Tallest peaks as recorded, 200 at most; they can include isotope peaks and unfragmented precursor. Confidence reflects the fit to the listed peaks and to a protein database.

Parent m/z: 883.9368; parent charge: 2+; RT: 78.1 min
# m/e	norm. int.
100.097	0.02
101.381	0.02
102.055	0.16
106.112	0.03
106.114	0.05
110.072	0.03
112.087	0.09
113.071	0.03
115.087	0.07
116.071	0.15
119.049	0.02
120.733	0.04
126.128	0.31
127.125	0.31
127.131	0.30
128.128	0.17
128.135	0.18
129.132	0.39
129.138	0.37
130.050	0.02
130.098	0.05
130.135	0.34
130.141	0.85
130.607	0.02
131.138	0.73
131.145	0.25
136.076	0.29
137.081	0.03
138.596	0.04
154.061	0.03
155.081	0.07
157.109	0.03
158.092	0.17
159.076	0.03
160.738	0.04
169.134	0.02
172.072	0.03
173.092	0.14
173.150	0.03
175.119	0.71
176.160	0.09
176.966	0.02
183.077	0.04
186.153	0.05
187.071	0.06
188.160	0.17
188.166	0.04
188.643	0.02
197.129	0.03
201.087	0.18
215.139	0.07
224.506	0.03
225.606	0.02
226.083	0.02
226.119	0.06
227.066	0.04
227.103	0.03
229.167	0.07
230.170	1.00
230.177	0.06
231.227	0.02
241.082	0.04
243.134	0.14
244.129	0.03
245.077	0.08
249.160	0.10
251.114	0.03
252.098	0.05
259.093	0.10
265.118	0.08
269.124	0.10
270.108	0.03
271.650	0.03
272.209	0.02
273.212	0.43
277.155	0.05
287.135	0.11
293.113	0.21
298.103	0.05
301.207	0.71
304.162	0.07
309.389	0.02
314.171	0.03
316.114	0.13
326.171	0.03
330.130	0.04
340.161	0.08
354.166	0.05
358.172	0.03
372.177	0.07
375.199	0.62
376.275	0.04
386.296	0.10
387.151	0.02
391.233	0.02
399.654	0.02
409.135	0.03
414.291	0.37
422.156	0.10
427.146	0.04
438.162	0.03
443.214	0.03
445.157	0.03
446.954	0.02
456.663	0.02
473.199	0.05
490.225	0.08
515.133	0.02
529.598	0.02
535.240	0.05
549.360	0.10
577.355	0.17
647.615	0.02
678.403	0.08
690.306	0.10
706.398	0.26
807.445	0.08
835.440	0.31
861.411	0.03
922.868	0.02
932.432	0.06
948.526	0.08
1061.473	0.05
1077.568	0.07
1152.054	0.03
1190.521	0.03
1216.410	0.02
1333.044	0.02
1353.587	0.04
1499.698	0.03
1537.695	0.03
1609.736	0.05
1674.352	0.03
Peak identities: 175.119 y1 +R, 304.162 y2 +E, 375.199 y3 +A, 490.225 y4 +D, 690.306 y6 +AE, 932.432 y8 +LE, 1061.473 y9 +E, 1190.521 y10 +E, 1353.587 y11 +Y, 301.207 b1 +(tmt)-A, 414.291 b2 +L, 577.355 b3 +Y, 706.398 b4 +E, 835.440 b5 +E, 948.526 b6 +L, 1077.568 b7 +E, 157.109 y1-H2O, 158.092 y1-NH3, 287.135 y2-NH3, 358.172 y3-NH3, 473.199 y4-NH3, 273.212 a1, 386.296 a2, 549.360 a3, 678.403 a4, 807.445 a5, 159.076 internal-DA-CO, 173.092 internal-EA-CO, 183.077 internal-EA-H2O, 187.071 internal-DA, 201.087 internal-EA, 215.139 internal-EL-CO, 227.066 internal-ED-H2O, 241.082 internal-EE-H2O, 243.134 internal-EL, 245.077 internal-ED, 249.160 internal-LY-CO, 259.093 internal-EE, 265.118 internal-YE-CO, 277.155 internal-LY, 293.113 internal-YE, 298.103 internal-AED-H2O, 314.171 internal-LEA, 316.114 internal-AED, 330.130 internal-EAE, 354.166 internal-EEL-H2O, 372.177 internal-EEL, 387.151 internal-AEDA, 422.156 internal-YEE, 443.214 internal-ELEA, 445.157 internal-EAED, 535.240 internal-LYEE, 102.055 Imm-E, 112.087 Imm-R-NH3, 136.076 Imm-Y, 230.170 whole tag, 126.128 tag reporter, 127.125 tag reporter, 127.131 tag reporter, 128.128 tag reporter, 128.135 tag reporter, 129.132 tag reporter, 129.138 tag reporter, 130.135 tag reporter, 130.141 tag reporter, 131.138 tag reporter, 131.145 tag reporter, 137.081 Imm-Y iso1
Hits: {"(tmt)-ALYEELEAEDAER": "99%"}
PTMs: a TMT 6/10/11-plex tag on the N-terminus
Chemical formula: C73[13C]4H120N17[15N]O29
Calculated mass: 1765.8573 Da
Intensity explained: 83%
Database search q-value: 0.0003
Protein: Protein crooked neck (crn, P17886)
Organism: Drosophila melanogaster
Measured neutral mass: 1765.859 Da
Specificity: one end was not made by the enzyme
Stretches of unproven order: A8-E9

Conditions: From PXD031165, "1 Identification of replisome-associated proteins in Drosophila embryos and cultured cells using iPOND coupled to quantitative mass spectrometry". Organism(s): Drosophila melanogaster. Proteins were cut into peptides with trypsin. These are HCD spectra.